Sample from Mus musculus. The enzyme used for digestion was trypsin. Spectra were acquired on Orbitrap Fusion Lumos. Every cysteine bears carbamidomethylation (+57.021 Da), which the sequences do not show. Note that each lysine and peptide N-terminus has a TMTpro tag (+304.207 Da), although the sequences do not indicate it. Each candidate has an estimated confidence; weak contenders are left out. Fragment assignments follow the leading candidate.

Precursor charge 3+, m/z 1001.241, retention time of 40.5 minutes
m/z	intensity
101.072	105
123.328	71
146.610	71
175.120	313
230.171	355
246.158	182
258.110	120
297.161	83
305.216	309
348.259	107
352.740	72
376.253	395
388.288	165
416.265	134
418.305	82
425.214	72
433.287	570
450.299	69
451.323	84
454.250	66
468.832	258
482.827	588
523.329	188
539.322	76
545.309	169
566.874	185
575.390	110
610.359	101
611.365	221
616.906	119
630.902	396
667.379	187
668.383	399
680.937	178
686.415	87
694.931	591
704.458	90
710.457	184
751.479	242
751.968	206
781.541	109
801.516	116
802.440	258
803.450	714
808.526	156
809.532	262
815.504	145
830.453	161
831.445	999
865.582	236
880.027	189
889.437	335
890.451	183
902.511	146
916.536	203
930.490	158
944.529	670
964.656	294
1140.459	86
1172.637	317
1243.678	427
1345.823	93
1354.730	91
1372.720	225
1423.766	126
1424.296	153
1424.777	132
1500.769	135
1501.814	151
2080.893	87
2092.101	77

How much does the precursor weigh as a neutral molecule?
The expression (m/z − 1.00728) × 3 evaluates to 3000.701 Da.

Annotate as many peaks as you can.
m/z 101.072: immonium Q
m/z 175.120: y1
m/z 258.110: internal EAG
m/z 305.216: tag ion
m/z 416.265: y3
m/z 425.214: internal PAQQ
m/z 433.287: b2²⁺
m/z 482.827: b3²⁺
m/z 545.309: y4
m/z 566.874: b5²⁺
m/z 630.902: b6²⁺
m/z 686.415: b7-NH3²⁺
m/z 694.931: b7²⁺
m/z 751.479: b8²⁺
m/z 815.504: b9²⁺
m/z 865.582: b2
m/z 880.027: b10²⁺
m/z 889.437: y7
m/z 964.656: b3
m/z 1172.637: y10
m/z 1243.678: y11
m/z 1354.730: y12-H2O
m/z 1372.720: y12
m/z 1500.769: y13

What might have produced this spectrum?
#1 QKVPAQQLQEAGILSQEELQR [0.99]